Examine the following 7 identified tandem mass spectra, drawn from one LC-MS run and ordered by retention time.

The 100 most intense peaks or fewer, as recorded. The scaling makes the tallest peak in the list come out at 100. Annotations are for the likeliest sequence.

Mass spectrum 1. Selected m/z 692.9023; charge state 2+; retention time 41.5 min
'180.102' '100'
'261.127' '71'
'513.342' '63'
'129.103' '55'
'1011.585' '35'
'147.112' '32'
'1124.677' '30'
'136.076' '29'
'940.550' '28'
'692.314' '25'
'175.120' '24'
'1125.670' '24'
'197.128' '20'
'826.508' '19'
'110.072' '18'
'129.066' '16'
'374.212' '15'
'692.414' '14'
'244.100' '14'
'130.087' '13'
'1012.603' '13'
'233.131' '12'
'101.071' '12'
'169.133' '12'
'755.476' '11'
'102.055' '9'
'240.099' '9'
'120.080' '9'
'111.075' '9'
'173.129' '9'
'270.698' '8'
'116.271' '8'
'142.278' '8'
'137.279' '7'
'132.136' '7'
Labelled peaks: y1-H2O = 129.103 | y1-NH3 = 130.087 | y1 = 147.112 | b2-CH4SO = 197.128 | a2 = 233.131 | b2 = 261.127 | b3 = 374.212 | y5 = 513.342 | y7 = 755.476 | y8 = 826.508 | y9 = 940.550 | y10 = 1011.585 | y11 = 1124.677
Candidate peptides:
#1 IM(+15.99)IANANKPGVLK (prob. 0.99)
Share of listed intensity explained: 51%; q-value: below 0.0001; Protein's organism: Homo sapiens

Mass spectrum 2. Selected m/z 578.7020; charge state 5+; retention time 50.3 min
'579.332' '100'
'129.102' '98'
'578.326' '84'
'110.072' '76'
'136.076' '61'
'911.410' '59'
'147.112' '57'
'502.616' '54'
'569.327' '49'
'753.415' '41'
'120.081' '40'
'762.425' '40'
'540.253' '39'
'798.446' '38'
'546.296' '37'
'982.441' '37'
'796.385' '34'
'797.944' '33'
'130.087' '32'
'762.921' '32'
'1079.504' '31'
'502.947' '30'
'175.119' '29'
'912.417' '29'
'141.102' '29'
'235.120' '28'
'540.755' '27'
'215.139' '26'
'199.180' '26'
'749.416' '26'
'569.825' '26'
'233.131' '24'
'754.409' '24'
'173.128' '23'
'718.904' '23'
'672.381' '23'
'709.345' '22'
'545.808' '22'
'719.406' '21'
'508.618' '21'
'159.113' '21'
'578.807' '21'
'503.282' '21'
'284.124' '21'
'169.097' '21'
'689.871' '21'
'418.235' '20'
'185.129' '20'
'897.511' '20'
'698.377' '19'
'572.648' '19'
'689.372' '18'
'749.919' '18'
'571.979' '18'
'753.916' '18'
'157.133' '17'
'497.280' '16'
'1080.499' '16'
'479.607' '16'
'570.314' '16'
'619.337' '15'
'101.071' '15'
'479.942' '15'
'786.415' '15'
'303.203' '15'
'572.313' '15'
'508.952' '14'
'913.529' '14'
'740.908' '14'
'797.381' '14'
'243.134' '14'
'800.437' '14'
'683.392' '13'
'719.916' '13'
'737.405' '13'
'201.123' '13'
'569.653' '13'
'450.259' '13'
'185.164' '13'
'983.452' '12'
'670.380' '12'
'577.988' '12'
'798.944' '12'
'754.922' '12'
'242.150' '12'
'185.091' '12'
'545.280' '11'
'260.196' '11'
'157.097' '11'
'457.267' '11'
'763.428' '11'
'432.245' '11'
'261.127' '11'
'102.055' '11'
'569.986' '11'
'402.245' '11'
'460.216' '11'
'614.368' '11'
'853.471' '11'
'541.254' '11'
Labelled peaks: immonium E = 102.055 | immonium H = 110.072 | y1-H2O = 129.102 | y1-NH3 = 130.087 | immonium Y = 136.076 | y1 = 147.112 | internal PAD = 284.124 | y3 = 303.203 | b13³⁺ = 418.235 | y4 = 432.245 | b15³⁺ = 479.607 | b15³⁺ M+1 = 479.942 | b16³⁺ = 508.618 | b16³⁺ M+1 = 508.952 | y10²⁺ = 540.253 | y10²⁺ M+1 = 540.755 | y10²⁺ M+2 = 541.254 | b11-H2O²⁺ = 545.808 | y5 = 546.296 | b14²⁺ = 683.392 | y6 = 709.345 | b15²⁺ = 718.904 | b15²⁺ M+1 = 719.406 | b16-H2O²⁺ = 753.415 | b16-H2O²⁺ M+1 = 753.916 | b16²⁺ = 762.425 | b16²⁺ M+1 = 762.921 | b16²⁺ M+2 = 763.428 | y7 = 796.385 | y7 M+1 = 797.381 | b18-H2O²⁺ = 853.471 | y8 = 911.410 | y8 M+1 = 912.417 | y9 = 982.441 | y9 M+1 = 983.452 | y10 = 1079.504 | y10 M+1 = 1080.499
Candidate peptides:
#1 KPPRPGAPGHLGSLASLSSPADSYNEGVK (prob. 0.90)
Share of listed intensity explained: 44%; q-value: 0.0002; Protein's organism: Homo sapiens

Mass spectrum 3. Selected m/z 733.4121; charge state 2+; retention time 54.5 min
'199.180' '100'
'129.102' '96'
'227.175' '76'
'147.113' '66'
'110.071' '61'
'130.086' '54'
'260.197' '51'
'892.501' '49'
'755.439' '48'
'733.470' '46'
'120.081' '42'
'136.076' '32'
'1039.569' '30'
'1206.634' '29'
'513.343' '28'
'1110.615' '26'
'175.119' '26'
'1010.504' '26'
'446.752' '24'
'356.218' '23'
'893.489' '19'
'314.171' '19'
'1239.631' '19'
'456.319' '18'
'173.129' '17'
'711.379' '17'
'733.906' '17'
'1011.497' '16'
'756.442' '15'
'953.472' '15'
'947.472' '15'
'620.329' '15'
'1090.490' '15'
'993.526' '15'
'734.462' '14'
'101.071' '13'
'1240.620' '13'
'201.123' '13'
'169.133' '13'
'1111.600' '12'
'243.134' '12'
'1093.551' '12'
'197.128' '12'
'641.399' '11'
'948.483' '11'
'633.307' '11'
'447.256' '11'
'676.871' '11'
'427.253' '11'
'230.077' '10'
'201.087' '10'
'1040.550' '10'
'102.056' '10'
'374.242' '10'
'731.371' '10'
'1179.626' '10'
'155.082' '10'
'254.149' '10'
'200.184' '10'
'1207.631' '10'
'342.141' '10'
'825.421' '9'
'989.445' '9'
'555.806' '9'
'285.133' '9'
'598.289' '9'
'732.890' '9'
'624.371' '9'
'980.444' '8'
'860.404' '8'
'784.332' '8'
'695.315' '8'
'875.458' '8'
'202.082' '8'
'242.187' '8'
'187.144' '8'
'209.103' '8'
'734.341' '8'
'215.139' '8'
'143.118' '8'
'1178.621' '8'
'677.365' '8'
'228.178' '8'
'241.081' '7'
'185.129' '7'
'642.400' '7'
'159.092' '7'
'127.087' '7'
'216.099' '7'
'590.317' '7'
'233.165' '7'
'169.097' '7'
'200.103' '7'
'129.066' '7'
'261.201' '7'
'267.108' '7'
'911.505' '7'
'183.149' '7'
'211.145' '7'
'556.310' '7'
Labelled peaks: immonium Q = 101.071 | immonium E = 102.056 | immonium H = 110.071 | immonium F = 120.081 | internal GP-CO = 127.087 | y1-H2O = 129.102 | y1-NH3 = 130.086 | y1 = 147.113 | internal GP = 155.082 | internal PV-CO = 169.133 | internal PV = 197.128 | a2 = 199.180 | a2 M+1 = 200.184 | internal EA = 201.087 | internal LE-CO = 215.139 | b2 = 227.175 | b2 M+1 = 228.178 | y2-H2O = 242.187 | internal LE = 243.134 | internal GPV = 254.149 | y2 = 260.197 | y2 M+1 = 261.201 | internal FH = 285.133 | internal LEA = 314.171 | b3 = 356.218 | b4 = 427.253 | y8²⁺ = 446.752 | y8²⁺ M+1 = 447.256 | y4 = 456.319 | y5 = 513.343 | y10²⁺ = 555.806 | y10²⁺ M+1 = 556.310 | y11²⁺ = 620.329 | y6-NH3 = 624.371 | y6 = 641.399 | y6 M+1 = 642.400 | y12²⁺ = 676.871 | b6 = 711.379 | y7 = 755.439 | y7 M+1 = 756.442 | b7 = 825.421 | y8 = 892.501 | b8 = 953.472 | b9 = 1010.504 | y9 = 1039.569 | y10 = 1110.615 | b11 = 1206.634 | b11 M+1 = 1207.631 | y11 = 1239.631
Candidate peptides:
#1 LLEAFHNQGPVIK (prob. 0.99)
Share of listed intensity explained: 67%; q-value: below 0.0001; Protein's organism: Homo sapiens

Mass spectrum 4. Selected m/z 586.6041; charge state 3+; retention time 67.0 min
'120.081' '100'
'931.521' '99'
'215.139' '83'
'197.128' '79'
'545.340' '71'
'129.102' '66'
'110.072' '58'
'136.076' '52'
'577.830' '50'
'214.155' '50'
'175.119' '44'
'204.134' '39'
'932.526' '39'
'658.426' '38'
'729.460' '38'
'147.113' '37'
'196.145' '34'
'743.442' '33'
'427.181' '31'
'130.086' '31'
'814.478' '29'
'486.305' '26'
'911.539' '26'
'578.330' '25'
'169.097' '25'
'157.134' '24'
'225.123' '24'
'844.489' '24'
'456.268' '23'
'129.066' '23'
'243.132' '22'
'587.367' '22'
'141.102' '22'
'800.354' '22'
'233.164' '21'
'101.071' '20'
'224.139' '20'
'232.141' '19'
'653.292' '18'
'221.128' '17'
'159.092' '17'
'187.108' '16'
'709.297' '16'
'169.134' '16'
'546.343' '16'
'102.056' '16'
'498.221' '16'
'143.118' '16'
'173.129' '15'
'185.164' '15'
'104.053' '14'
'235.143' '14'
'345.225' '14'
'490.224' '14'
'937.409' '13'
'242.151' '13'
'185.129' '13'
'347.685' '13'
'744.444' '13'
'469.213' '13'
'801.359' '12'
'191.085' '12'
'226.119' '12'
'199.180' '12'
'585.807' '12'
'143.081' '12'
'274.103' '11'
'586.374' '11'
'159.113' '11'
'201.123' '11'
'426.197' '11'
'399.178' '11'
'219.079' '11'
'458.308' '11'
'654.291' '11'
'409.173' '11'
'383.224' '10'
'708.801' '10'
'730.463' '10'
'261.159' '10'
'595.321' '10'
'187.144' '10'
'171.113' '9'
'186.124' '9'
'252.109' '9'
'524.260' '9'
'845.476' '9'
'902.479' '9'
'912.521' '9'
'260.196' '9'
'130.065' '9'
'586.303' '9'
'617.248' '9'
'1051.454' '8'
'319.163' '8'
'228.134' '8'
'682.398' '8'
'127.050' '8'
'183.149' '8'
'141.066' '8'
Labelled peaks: a1 = 102.056 | immonium M = 104.053 | immonium H = 110.072 | immonium F = 120.081 | y1-H2O = 129.102 | y1-NH3 = 130.086 | immonium Y = 136.076 | y1 = 147.113 | y2-H2O = 186.124 | y2-NH3 = 187.108 | y2 = 204.134 | a2 = 215.139 | b2-H2O = 225.123 | b2 = 243.132 | y3 = 319.163 | internal FNH = 399.178 | y8²⁺ = 469.213 | y5 = 490.224 | y6 = 653.292 | y6 M+1 = 654.291 | y12²⁺ = 708.801 | y12²⁺ M+1 = 709.297 | y7 = 800.354 | y7 M+1 = 801.359 | y8 = 937.409 | y9 = 1051.454
Candidate peptides:
#1 EIVSMFNHFYGNDGK (prob. 0.99)
Share of listed intensity explained: 33%; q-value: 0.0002; Protein's organism: Homo sapiens

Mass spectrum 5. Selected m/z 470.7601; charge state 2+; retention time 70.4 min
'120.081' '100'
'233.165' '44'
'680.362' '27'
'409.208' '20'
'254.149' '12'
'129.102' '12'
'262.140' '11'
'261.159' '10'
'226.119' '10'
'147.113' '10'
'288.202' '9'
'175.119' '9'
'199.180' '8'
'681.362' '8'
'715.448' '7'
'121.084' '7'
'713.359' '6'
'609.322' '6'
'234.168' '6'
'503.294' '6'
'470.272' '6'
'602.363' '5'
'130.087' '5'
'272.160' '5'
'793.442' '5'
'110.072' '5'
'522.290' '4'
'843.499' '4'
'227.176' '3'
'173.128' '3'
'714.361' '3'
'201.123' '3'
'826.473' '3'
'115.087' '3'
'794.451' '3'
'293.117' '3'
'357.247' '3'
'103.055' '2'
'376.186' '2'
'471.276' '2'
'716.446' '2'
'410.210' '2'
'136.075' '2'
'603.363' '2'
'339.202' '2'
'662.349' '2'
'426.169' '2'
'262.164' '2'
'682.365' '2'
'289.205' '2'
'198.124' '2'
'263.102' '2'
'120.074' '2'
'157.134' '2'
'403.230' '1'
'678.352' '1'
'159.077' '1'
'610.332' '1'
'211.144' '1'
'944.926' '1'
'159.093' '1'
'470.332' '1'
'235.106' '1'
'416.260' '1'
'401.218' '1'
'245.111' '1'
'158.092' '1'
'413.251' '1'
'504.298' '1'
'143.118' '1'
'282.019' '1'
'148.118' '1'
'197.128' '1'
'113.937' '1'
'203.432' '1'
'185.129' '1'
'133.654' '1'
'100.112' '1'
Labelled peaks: immonium F = 120.081 | immonium F M+1 = 121.084 | y1-H2O = 129.102 | y1-NH3 = 130.087 | y1 = 147.113 | y1 M+1 = 148.118 | internal LA-CO = 157.134 | internal AS = 159.077 | internal SI-CO = 173.128 | internal LA = 185.129 | internal SI = 201.123 | a2 = 233.165 | a2 M+1 = 234.168 | internal FD-CO = 235.106 | y2-NH3 = 245.111 | internal LAS-H2O = 254.149 | b2 = 261.159 | y2 = 262.140 | b2 M+1 = 262.164 | internal FD = 263.102 | internal LAS = 272.160 | internal IFD = 376.186 | b4-H2O = 401.218 | y3 = 409.208 | y3 M+1 = 410.210 | y4 = 522.290 | y5 = 609.322 | y6-H2O = 662.349 | y6 = 680.362 | y6 M+1 = 681.362 | y6 M+2 = 682.365 | y7 = 793.442 | y7 M+1 = 794.451
Candidate peptides:
#1 FLASIFDK (prob. 0.99)
Share of listed intensity explained: 70%; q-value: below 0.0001; Protein's organism: Homo sapiens

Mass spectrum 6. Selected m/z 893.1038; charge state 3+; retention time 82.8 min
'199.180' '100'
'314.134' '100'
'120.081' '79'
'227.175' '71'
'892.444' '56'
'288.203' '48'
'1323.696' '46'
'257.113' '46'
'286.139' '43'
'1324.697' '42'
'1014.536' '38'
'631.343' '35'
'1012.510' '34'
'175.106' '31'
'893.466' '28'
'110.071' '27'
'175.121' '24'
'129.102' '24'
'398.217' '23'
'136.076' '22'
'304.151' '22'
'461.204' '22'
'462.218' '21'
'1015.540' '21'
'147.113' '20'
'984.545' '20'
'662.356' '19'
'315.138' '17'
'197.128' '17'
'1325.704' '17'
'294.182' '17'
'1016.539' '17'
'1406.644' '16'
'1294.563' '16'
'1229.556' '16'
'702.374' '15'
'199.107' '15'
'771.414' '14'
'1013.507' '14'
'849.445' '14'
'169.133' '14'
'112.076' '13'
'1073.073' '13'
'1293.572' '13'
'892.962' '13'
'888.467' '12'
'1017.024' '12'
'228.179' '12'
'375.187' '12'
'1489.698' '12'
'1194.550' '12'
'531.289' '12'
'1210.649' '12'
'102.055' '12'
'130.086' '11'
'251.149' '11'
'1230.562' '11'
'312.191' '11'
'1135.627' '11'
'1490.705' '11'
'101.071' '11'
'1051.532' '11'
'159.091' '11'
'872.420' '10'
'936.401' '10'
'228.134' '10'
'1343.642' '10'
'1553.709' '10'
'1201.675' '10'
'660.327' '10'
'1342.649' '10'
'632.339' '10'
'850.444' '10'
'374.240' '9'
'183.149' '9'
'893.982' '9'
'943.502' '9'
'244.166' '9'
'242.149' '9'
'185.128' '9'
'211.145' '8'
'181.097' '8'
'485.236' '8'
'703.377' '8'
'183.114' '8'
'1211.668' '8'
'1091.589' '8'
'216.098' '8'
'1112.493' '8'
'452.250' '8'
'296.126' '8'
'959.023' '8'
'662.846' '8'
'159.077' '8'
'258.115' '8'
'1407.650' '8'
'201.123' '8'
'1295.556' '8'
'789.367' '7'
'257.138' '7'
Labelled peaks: immonium Q = 101.071 | immonium E = 102.055 | immonium H = 110.071 | immonium F = 120.081 | y1 = 175.121 | a2 = 199.180 | b2 = 227.175 | b2 M+1 = 228.179 | y4-H2O²⁺ = 257.138 | y2 = 288.203 | internal HFL = 398.217 | y4 = 531.289 | y5 = 660.327 | y6 = 789.367 | y7 = 936.401 | y19²⁺ = 1112.493 | y11 = 1293.572 | y12-CH4SO = 1342.649 | y12-CH4SO M+1 = 1343.642 | y12 = 1406.644 | y12 M+1 = 1407.650 | y13 = 1553.709
Candidate peptides:
#1 LLLNGFDDVHFLGSNVM(+15.99)EEQDLR (prob. 0.99)
Share of listed intensity explained: 28%; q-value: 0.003; Protein's organism: Homo sapiens

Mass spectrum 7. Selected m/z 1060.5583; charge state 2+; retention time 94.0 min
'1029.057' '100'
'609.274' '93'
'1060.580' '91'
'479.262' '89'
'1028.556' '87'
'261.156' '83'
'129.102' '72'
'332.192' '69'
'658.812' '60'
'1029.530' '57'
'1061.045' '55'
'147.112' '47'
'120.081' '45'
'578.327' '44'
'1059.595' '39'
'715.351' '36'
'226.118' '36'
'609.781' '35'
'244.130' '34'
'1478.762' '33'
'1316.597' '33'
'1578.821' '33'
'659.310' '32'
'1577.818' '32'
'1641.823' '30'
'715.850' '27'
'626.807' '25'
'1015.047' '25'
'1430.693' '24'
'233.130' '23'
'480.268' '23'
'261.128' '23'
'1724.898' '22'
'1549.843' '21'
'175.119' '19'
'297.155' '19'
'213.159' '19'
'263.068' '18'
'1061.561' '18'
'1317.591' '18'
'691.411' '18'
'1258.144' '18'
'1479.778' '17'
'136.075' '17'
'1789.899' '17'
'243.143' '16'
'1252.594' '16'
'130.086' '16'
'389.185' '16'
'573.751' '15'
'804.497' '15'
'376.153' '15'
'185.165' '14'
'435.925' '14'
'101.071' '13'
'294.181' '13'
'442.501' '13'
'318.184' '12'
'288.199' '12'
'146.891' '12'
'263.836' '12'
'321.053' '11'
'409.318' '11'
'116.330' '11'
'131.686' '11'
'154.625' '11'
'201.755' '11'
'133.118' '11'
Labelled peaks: immonium Q = 101.071 | immonium F = 120.081 | y1-H2O = 129.102 | y1-NH3 = 130.086 | y1 = 147.112 | internal VL-CO = 185.165 | internal VL = 213.159 | a2 = 233.130 | y2-H2O = 243.143 | y2-NH3 = 244.130 | b2 = 261.128 | y2 = 261.156 | y3 = 332.192 | b3 = 389.185 | y4 = 479.262 | y4 M+1 = 480.268 | b9²⁺ = 573.751 | y5 = 578.327 | b10²⁺ = 609.274 | b10²⁺ M+1 = 609.781 | b11²⁺ = 658.812 | b11²⁺ M+1 = 659.310 | y6 = 691.411 | b12²⁺ = 715.351 | b12²⁺ M+1 = 715.850 | y7 = 804.497 | precursor-CH4SO²⁺ = 1028.556 | precursor-CH4SO²⁺ M+1 = 1029.057 | b11 = 1316.597 | b11 M+1 = 1317.591
Candidate peptides:
#1 M(+15.99)LQEDELRDAVLLVFANK (prob. 0.99)
Share of listed intensity explained: 59%; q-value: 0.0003; Protein's organism: Homo sapiens

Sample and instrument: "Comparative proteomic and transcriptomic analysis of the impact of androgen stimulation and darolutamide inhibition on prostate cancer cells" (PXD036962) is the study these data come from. Taxonomy: Homo sapiens. Sample details: strain: VCaP; material: prostate cancer cell line. The peptides result from digestion with trypsin. Which instrument and fragmentation? Q Exactive Plus and HCD.